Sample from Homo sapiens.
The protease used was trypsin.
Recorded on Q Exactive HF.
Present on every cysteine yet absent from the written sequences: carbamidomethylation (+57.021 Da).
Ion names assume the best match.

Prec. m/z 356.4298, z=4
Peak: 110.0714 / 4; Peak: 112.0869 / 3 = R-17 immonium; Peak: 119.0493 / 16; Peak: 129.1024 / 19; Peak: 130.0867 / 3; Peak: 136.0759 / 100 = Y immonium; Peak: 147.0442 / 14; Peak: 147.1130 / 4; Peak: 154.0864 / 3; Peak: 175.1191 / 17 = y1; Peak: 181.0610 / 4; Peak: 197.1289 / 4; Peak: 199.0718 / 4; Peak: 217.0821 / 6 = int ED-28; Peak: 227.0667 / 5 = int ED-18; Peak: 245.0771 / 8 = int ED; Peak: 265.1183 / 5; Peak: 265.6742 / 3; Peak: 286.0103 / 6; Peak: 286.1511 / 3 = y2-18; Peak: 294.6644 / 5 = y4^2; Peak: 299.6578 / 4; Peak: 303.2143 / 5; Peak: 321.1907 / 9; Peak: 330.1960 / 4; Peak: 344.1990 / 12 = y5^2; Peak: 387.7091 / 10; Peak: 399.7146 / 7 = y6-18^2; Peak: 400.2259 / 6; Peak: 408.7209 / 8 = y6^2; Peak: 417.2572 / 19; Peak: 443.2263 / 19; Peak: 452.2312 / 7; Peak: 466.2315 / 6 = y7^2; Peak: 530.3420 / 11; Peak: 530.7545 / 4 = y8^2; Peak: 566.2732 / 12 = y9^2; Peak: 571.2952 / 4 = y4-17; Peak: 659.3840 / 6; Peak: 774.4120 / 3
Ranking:
  YKAEDEVQRER (secure, 99%)
Calculated monoisotopic mass: 1421.6899 Da
Precursor error: +0.1 ppm
Bonds covered: 7 of 10
Protein: Heat shock 70 kDa protein 1A (HSPA1A, P0DMV8)
Species: Homo sapiens
Residues the ladder does not order: Y1-K2, Q8-E10